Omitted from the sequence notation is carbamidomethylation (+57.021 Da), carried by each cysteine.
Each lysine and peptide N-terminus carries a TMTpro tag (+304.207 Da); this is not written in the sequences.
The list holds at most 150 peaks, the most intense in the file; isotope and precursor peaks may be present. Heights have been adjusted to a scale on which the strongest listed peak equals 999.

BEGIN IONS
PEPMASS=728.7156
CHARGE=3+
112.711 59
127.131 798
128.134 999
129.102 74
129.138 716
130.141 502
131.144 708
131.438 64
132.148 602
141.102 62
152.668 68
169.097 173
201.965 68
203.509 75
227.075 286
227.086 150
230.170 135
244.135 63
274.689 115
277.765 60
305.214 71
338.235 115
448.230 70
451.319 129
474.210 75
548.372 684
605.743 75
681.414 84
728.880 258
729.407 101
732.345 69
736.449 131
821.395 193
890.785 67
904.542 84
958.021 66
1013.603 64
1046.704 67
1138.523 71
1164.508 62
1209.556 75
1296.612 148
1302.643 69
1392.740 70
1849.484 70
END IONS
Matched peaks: 451.319 y(1); 548.372 y(2); 274.689 y(2)²⁺; 736.449 y(4); 904.542 y(6); 821.395 b(6); 1138.523 b(9); 1209.556 b(10); 732.345 b(5)-H2O; 305.214 intact tag; 127.131 tag reporter; 128.134 tag reporter; 129.138 tag reporter; 130.141 tag reporter; 131.144 tag reporter; 132.148 tag reporter
Proposed peptide: EGDGSATTDAAPATSPK [fairly high]
Modified residues: only the fixed ones
Elemental formula: C79[13C]14H152N20[15N]4O35
Share of listed intensity explained: 68%
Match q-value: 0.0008
From protein: Neuromodulin (Gap43, P07936)
Protein positions: 82-98
Species: Rattus norvegicus
Stretches of unproven order: E1-A6, T7-D9, P12-A13, T14-S15

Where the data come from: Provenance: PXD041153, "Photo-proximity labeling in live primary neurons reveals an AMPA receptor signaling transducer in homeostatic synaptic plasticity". The sample was prepared from Rattus norvegicus. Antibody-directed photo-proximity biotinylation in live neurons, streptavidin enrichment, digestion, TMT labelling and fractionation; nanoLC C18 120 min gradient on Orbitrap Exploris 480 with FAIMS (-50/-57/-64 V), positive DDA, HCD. Sample details: material: primary neurons. Digestion: trypsin. Run on Orbitrap Exploris 480. The peak lists were processed by MaxQuant, which moves fragments of known charge to their 1+ m/z.